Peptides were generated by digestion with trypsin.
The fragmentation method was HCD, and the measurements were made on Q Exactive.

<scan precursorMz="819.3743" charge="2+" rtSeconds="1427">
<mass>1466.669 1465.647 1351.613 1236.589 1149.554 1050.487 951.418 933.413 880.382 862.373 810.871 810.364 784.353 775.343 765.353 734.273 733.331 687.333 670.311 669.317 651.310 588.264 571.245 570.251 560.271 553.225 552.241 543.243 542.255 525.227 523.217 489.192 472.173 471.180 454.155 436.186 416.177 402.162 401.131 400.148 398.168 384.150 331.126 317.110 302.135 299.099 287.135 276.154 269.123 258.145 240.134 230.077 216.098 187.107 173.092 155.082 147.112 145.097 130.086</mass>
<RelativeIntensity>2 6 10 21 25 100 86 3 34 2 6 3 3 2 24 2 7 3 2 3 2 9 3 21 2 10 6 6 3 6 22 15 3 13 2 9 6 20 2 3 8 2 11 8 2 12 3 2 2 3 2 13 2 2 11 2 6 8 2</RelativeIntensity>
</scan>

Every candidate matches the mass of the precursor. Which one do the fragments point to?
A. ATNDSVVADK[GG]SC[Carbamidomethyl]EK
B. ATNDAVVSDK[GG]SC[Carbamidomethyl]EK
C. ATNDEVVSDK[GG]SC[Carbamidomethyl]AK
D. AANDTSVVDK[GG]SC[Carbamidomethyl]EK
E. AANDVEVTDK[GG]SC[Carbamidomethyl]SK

A. Number of matched b and y ions: 19 for A, 13 for B, 8 for C, 6 for D and 1 for E.

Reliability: secure, 99%
Assignments:
1050.487  y8
951.418  y7
880.382  y6
1149.554  y9
765.353  y5
523.217  y4
1236.589  y10
570.251  b6-H2O
402.162  b4
489.192  b5
471.180  b5-H2O
230.077  internal ND
299.099  internal NDS-H2O
331.126  internal TND
173.092  b2
1351.613  y11
588.264  b6
436.186  y3
145.097  a2
317.110  internal NDS
733.331  y12++
416.177  internal NDSV
1465.647  y12
147.112  y1
810.871  precursor-H2O++ isotope
287.135  b3
933.413  y7-H2O
258.145  y2-H2O
669.317  b7-H2O
810.364  precursor-H2O++
687.333  b7
384.150  b4-H2O
155.082  b2-H2O
775.343  y13-NH3++
269.123  b3-H2O
216.098  internal TN
862.373  y6-H2O
276.154  y2
187.107  internal SV
130.086  y1-NH3
302.135  internal DSV